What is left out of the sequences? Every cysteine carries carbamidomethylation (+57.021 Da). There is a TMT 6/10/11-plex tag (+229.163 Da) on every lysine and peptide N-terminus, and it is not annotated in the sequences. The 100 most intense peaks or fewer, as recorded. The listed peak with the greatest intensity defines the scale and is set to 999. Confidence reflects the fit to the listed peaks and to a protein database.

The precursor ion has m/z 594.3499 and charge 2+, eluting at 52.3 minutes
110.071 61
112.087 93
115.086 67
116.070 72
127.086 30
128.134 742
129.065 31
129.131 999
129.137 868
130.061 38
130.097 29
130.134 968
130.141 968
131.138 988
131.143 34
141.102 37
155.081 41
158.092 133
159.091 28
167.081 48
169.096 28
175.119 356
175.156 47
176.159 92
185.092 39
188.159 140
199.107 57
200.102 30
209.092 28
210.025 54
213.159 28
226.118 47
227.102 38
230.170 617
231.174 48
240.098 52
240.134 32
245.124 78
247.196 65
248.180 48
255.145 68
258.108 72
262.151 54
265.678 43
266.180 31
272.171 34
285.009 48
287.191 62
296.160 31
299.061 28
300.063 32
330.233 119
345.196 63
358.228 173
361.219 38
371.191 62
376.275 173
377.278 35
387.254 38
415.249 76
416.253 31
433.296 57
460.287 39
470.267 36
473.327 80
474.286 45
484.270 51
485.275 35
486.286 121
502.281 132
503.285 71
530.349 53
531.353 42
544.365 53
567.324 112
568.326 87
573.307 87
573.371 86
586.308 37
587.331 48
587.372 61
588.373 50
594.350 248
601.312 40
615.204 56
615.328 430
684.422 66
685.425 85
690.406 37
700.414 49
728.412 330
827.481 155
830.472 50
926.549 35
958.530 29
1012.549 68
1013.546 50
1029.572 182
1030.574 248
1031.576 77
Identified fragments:
112.09  imm(R-NH3)
128.13  tag reporter
129.13  tag reporter
129.14  tag reporter
130.13  tag reporter
130.14  tag reporter
131.14  tag reporter
131.14  tag reporter
158.09  y1-NH3
175.12  y1
230.17  whole tag
231.17  whole tag isotope
245.12  y2-NH3
262.15  y2
287.19  y5²⁺
330.23  a1
358.23  b1
361.22  y3
371.19  internal QEI
460.29  y4
486.29  b2
573.37  y5
587.33  a3
594.35  precursor²⁺
615.33  b3
700.41  a4
728.41  b4
827.48  b5
830.47  y7
926.55  b6
ID: QQEIVVSR
ID confidence: 99%
Molecular formula: C48[13C]4H91N14[15N]O16 | Theoretical neutral mass: 1186.6873 Da | Explained intensity: 68% | Cleavages seen: 7 of 7 | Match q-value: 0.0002 | Source protein: Splicing factor 3B subunit 3 (SF3B3, Q15393) | Residues: 27-34 | Species: Homo sapiens | Measured neutral mass: 1186.685 Da | Order not fixed by the main ion series: none

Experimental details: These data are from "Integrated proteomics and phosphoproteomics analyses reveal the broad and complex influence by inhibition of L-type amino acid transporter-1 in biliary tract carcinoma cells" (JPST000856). Species: Homo sapiens. The proteins had been digested by trypsin. Measured on Q Exactive.